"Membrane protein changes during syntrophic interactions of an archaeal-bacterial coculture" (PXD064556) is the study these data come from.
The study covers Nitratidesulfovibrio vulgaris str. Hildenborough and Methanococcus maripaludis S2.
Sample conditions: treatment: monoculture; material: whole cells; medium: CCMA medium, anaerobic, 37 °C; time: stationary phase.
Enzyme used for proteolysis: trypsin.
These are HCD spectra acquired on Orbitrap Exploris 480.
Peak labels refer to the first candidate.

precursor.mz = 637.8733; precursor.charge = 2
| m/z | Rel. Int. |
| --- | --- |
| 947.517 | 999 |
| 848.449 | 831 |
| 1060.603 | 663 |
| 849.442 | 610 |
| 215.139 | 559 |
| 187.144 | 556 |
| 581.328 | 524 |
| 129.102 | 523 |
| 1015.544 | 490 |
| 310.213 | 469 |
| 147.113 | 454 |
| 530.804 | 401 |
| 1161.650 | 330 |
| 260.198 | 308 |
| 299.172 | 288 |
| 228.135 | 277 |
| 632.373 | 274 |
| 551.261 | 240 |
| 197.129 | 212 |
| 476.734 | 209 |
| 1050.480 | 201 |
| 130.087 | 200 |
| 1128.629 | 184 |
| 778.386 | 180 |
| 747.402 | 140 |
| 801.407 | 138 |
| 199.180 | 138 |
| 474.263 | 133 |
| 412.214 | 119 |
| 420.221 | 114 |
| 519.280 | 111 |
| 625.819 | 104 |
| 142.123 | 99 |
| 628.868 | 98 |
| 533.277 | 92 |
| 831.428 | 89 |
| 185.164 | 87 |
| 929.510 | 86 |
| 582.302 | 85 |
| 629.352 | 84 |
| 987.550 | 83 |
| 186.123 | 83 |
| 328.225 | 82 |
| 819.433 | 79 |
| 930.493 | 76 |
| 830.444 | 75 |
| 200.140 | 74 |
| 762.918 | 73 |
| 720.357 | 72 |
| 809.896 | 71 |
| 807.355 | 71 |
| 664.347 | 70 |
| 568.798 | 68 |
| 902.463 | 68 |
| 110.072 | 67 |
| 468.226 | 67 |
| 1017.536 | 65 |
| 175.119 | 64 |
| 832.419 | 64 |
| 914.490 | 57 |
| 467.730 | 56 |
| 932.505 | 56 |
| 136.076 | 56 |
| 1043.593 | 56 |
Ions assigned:
947.52  y8
848.45  y7
1060.60  y9
215.14  b2
187.14  a2
581.33  y10 2+
129.10  y1-H2O
1015.54  b9
310.21  b3-H2O
147.11  y1
530.80  y9 2+
1161.65  y10
260.20  y2
632.37  y5
197.13  b2-H2O
130.09  y1-NH3
1128.63  b10
747.40  y6
474.26  y8 2+
628.87  p-H2O 2+
831.43  y7-NH3
929.51  y8-H2O
629.35  p-NH3 2+
987.55  a9
328.23  b3
930.49  y8-NH3
830.44  y7-H2O
Peptide: ITIVTDRSELK (confidence 99%)
Elemental formula: C55H99N15O19 | Matched intensity: 67% | Bond coverage: 8 of 10 | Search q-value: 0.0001 | Protein: Thioredoxin reductase (trxB, Q6LYN1) | Protein positions: 166-176 | Measured neutral mass: 1273.732 Da | Residues whose order the peaks leave open: R7-E9
Apparently also in the isolation window: KRGHTQDEIANIMGTSR/3 at m/z 638.66, with y1 175.12, y4 420.22, y5 551.26, y6 664.35, y7 778.39